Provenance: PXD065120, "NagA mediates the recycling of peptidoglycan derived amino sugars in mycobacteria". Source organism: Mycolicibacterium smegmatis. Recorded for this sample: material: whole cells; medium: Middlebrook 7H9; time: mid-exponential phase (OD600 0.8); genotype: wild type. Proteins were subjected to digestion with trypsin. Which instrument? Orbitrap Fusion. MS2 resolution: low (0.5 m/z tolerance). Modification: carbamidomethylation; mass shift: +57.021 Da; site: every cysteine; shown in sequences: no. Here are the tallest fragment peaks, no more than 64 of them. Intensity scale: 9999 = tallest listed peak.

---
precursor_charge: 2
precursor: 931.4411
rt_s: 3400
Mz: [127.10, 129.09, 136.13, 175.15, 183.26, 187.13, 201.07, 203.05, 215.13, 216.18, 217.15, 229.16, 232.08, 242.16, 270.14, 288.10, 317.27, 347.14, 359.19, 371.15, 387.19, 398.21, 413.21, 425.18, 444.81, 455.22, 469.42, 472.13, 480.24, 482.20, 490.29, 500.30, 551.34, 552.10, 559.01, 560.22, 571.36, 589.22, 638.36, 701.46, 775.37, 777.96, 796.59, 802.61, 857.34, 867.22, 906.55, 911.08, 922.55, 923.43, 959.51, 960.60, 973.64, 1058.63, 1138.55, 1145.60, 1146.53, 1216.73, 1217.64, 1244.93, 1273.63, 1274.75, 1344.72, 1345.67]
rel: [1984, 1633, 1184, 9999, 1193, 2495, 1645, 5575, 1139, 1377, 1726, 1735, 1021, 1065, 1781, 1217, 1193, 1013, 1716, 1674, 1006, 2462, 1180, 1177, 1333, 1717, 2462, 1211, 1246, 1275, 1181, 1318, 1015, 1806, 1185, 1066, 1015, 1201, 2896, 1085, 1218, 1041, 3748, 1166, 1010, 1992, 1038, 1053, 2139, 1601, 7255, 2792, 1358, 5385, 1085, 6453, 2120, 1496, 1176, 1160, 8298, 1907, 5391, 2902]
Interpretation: AMVSEAGASVYSASAYAAR [firm]
Mods: none | Elemental formula: C79H124N22O28S | Precursor error: +0.0 ppm | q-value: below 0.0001 | Measured neutral mass: 1860.868 Da
Ions assigned:
317.27 y3 +AAR
551.34 y5 +AY
638.36 y6 +S
796.59 y8 +SA
959.51 y9 +Y
1058.63 y10 +V
1145.60 y11 +S
1216.73 y12 +A
1273.63 y13 +G
1344.72 y14 +A
203.05 b2 +AM
589.22 b6
229.16 y2-NH3
371.15 b4-H2O
500.30 b5-H2O
571.36 b6-H2O
490.29 a5
175.15 y1 or a2
480.24 y4 or y9++
922.55 precursor-H2O++
136.13 Imm-Y
960.60 y9 isotope
1146.53 y11 isotope
1217.64 y12 isotope
1274.75 y13 isotope
1345.67 y14 isotope